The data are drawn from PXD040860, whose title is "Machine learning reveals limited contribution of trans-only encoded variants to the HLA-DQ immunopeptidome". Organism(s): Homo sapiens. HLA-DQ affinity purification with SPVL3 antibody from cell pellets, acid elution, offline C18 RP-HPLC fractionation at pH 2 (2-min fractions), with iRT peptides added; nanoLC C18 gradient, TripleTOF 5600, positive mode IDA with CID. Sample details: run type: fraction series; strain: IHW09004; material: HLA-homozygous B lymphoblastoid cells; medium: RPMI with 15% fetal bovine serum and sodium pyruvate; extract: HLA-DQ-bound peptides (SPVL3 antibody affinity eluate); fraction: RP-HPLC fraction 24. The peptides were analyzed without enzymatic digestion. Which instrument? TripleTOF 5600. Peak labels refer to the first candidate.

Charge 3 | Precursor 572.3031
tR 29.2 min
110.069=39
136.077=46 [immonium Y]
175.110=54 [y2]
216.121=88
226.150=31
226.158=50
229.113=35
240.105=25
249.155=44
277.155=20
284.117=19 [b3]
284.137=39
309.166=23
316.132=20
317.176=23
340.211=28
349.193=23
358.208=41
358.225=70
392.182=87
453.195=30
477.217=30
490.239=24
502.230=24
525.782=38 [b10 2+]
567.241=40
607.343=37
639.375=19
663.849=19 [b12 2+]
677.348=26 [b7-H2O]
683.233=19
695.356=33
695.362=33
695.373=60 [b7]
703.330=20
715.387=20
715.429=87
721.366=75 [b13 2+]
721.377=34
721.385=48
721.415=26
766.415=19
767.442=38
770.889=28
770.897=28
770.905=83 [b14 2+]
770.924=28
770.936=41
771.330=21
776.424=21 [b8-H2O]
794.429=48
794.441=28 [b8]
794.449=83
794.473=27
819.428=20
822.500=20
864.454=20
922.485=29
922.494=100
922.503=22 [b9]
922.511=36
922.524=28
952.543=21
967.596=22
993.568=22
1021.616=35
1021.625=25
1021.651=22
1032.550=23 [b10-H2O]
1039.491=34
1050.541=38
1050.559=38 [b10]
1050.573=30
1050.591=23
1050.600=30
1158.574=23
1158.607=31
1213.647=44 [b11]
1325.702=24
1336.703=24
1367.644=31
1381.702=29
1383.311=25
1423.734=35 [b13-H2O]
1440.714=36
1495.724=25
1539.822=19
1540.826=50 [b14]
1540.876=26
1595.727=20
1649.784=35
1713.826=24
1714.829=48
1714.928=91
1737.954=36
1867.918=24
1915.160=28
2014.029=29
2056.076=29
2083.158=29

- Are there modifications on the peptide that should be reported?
  Modifications to report: none.

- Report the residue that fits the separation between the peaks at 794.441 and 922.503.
  The gap amounts to 128.062; the matching residue is glutamine (Q) at residue mass 128.059.

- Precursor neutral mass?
  1713.887 Da, i.e. (m/z − 1.00728) × 3.

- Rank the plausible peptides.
  GPEPKSVVQQYLDVVG
Posterior probability: 99%
Lower-ranked matches: -

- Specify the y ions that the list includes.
  y2.

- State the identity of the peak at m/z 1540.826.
  The ion b14 accounts for m/z 1540.826: the first 14 residues (GPEPKSVVQQYLDV), charge 1+.